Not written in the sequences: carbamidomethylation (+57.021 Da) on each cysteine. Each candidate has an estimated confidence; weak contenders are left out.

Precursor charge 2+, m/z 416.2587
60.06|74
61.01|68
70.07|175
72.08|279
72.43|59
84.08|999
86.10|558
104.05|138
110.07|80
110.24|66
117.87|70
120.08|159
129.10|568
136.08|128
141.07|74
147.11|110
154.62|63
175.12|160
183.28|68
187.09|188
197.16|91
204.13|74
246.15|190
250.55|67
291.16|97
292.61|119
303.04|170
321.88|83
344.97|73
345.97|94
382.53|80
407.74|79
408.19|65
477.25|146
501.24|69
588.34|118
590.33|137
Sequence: KLIWSGK
Reliability: near certain
Modifications: none | Theoretical neutral mass: 830.5014 Da | Precursor error: +1.7 ppm | Cleavages seen: 5 of 6 | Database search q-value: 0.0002 | Order not shown by the fragments: K1-L2
Assigned peaks: 147.11: y1, 204.13: y2, 291.16: y3, 477.25: y4, 590.33: y5, 129.10: y1-18, 407.74: precursor-17(2+), 84.08: K-17 immonium, 86.10: L/I immonium

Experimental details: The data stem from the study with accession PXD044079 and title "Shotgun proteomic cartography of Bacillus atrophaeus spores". The material is from Bacillus atrophaeus ATCC 9372. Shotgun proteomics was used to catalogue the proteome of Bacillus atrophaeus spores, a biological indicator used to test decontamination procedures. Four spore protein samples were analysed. Cleavage enzyme: trypsin. The instrument was Q Exactive HF.